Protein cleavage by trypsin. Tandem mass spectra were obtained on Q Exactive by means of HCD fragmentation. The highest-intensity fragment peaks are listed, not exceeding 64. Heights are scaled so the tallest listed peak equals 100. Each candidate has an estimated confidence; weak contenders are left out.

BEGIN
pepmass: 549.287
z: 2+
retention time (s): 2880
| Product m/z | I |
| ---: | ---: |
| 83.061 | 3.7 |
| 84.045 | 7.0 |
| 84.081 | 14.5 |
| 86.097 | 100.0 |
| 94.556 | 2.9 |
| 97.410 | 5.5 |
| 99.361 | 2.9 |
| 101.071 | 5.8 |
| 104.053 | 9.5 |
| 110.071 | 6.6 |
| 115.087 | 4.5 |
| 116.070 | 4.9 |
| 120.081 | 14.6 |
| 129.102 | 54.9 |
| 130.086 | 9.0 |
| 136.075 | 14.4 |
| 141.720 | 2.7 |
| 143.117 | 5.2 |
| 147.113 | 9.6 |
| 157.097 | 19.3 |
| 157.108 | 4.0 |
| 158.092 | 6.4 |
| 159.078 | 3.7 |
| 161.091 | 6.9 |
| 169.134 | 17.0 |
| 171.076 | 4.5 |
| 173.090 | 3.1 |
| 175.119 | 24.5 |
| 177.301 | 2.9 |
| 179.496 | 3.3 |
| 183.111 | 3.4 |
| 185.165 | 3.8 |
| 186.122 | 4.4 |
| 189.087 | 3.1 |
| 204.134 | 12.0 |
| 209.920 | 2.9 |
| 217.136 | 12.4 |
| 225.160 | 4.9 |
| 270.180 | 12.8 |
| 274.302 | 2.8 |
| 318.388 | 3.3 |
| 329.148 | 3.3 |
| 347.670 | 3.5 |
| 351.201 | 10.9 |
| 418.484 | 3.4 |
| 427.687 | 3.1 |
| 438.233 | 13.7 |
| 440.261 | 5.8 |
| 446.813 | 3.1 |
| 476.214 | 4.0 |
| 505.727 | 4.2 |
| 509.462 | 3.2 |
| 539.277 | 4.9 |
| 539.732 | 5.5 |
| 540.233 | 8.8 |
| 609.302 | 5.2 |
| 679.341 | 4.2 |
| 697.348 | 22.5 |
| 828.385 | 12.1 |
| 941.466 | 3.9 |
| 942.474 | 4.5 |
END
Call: GVLMGTTSFGK - secure
Formula: C48H80N12O15S
Calculated mass: 1096.5587 Da
Explained intensity: 62%
Cleavages seen: 8 of 10
Neutral mass: 1096.559 Da
Order taken from the database: G1-V2, G5-T6
Ion assignments: [(84.081, "immonium K-NH3"), (86.097, "immonium L/I"), (104.053, "immonium M"), (120.081, "immonium F"), (129.102, "a2+"), (130.086, "y1-NH3+"), (147.113, "y1+"), (157.097, "b2+"), (161.091, "int TS-CO"), (171.076, "int TS-H2O"), (186.122, "y2-H2O+"), (189.087, "int TS"), (204.134, "y2+"), (270.180, "b3+"), (351.201, "y3+"), (438.233, "y4+"), (539.277, "y5+"), (679.341, "y7-H2O+"), (697.348, "y7+"), (828.385, "y8+"), (941.466, "y9+"), (942.474, "y9+ 13C")]